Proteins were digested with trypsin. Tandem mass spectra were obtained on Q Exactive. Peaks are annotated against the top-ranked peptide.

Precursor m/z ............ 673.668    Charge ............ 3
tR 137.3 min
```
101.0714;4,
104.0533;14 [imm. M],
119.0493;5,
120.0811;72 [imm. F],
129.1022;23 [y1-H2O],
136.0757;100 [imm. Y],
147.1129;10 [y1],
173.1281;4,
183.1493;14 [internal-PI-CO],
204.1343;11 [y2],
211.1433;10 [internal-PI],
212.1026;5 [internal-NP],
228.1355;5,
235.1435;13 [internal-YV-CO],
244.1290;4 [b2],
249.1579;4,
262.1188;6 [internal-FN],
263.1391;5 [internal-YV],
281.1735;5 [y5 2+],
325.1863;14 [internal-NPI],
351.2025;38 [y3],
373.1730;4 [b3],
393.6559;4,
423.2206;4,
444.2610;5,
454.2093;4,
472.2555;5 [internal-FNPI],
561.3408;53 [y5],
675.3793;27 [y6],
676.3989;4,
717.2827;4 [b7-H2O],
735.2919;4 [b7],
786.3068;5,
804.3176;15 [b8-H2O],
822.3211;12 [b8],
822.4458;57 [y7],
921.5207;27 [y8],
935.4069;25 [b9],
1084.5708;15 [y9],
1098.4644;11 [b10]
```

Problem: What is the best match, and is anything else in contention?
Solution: DKESGMSSLYVFNPIFGK
How sure: 0.99
Runners-up: n/a

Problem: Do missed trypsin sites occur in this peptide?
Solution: Missed cleavages: 1; C-terminal to K2.

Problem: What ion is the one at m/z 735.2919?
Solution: m/z: 735.2919 | Ion: b7 | Description: the first 7 residues (DKESGMS), charge 1+

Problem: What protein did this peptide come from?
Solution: ER membrane protein complex subunit 1 (EMC1, Q8N766), residues 593 to 610.